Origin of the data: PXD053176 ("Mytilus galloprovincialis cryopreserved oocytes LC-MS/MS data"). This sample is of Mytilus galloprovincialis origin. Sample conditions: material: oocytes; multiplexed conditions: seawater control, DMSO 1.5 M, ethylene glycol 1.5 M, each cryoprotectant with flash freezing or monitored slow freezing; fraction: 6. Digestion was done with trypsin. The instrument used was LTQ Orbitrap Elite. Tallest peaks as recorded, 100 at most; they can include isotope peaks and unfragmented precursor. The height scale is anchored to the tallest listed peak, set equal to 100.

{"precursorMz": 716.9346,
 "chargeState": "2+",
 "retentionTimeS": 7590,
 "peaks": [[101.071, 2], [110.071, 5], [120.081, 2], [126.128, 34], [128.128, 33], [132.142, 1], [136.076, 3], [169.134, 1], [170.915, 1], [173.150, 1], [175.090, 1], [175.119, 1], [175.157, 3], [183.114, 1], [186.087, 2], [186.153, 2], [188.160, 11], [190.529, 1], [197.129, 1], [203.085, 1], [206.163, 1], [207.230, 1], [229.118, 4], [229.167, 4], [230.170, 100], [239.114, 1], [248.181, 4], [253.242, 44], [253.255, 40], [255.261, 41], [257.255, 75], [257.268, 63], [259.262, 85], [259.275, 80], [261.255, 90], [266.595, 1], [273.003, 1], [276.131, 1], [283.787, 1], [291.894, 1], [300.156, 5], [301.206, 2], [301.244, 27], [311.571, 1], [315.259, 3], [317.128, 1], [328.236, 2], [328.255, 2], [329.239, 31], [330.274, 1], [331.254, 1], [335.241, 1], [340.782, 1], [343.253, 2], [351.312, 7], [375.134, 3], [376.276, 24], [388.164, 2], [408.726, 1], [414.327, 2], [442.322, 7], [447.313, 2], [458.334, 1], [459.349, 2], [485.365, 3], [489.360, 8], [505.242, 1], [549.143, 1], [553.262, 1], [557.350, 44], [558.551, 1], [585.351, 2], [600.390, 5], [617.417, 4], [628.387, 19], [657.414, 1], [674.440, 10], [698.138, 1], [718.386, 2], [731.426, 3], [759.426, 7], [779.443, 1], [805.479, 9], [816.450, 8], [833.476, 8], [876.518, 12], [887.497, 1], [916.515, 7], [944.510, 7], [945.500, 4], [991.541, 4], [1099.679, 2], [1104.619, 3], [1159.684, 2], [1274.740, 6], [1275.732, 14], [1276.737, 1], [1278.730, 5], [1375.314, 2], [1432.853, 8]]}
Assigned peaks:
101.071 Q immonium
126.128 reporter
128.128 reporter
230.170 intact tag
300.156 int LDA
301.244 a1
317.128 int MGQ
329.239 b1
375.134 int DAMG
376.276 y1
388.164 int AMGQ
414.327 a2
442.322 b2
489.360 y2
557.350 b3
600.390 y3-NH3
617.417 y3
628.387 b4
657.414 y4-NH3
674.440 y4
759.426 b5
805.479 y5
816.450 b6
876.518 y6
916.515 a7
944.510 b7
991.541 y7
1104.619 y8
1432.853 prec
Proposed sequence: (tmt)-VLDAMGQIK(tmt), 99%
Chemical formula: C58[13C]8H115N13[15N]2O17S | Monoisotopic mass: 1431.8525 Da | Explained intensity: 39% | Bond coverage: 8 of 8 | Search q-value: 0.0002 | Residues whose order the peaks leave open: none